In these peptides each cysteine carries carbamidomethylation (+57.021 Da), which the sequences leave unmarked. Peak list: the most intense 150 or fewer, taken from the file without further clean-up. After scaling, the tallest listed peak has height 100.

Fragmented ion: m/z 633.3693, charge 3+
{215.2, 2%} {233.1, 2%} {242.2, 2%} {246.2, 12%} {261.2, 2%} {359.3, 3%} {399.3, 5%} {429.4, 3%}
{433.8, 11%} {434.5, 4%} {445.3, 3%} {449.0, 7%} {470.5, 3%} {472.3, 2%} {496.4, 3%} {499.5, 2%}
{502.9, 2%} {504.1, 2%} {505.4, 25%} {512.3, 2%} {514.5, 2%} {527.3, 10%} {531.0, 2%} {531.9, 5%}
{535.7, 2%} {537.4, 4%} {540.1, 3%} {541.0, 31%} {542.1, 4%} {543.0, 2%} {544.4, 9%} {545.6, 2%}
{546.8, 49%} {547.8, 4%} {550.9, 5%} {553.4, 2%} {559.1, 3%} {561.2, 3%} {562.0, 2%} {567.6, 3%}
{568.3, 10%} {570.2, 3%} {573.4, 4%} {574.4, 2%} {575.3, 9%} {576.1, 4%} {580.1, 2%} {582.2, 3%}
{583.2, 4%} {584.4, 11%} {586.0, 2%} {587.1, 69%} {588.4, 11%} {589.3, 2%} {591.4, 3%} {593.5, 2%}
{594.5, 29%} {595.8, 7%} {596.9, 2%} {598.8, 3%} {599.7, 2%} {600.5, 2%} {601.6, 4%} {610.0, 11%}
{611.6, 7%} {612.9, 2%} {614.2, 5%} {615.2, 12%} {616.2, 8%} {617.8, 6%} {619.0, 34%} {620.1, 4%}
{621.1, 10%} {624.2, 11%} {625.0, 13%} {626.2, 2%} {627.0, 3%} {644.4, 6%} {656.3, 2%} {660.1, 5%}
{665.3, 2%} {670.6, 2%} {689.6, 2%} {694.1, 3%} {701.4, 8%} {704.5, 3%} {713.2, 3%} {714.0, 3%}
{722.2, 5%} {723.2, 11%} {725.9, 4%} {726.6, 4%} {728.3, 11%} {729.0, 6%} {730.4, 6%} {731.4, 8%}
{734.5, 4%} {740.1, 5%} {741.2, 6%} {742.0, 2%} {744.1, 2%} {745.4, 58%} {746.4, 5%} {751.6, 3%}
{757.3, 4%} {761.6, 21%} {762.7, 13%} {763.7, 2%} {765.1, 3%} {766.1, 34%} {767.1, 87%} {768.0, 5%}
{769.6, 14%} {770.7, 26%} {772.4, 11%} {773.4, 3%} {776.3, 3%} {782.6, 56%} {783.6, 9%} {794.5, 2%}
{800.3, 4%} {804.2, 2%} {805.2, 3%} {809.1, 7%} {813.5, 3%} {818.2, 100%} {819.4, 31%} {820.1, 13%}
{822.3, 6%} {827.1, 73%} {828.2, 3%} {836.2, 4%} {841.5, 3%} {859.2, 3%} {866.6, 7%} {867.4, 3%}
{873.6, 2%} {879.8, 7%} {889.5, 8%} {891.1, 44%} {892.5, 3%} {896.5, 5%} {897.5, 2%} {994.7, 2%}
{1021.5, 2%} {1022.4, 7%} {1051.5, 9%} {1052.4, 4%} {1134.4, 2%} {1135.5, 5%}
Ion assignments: 246.2 y(2) +KV; 587.1 y(5) +DII; 818.2 y(8) +SSG; 505.4 b(9)^2+; 541.0 b(10)^2+ +A; 584.4 b(11)^2+ +S; 770.7 b(15)^2+; 827.1 b(16)^2+ +I; 891.1 b(17)^2+ +K; 575.3 b(11)-18^2+
Proposed peptide: RVTIPTDLIASSGDIIKV (high)
Modified residues: none | Chemical formula: C84H148N22O27 | Calculated monoisotopic mass: 1897.0884 Da | Precursor mass error: -1.2 ppm | Source protein: Dystroglycan 1 (DAG1, Q14118) | Taxon: Homo sapiens | Specificity: one end was not made by the enzyme

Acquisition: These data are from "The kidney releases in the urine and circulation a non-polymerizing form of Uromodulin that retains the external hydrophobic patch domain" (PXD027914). Derived from Homo sapiens. Sample conditions: method: Orbitrap Fusion Lumos, chymotrypsin digest, CID. Peptides were produced with chymotrypsin as the protease. Fragmented using CID. Fragments were measured at unit resolution, so match them within 0.5 m/z.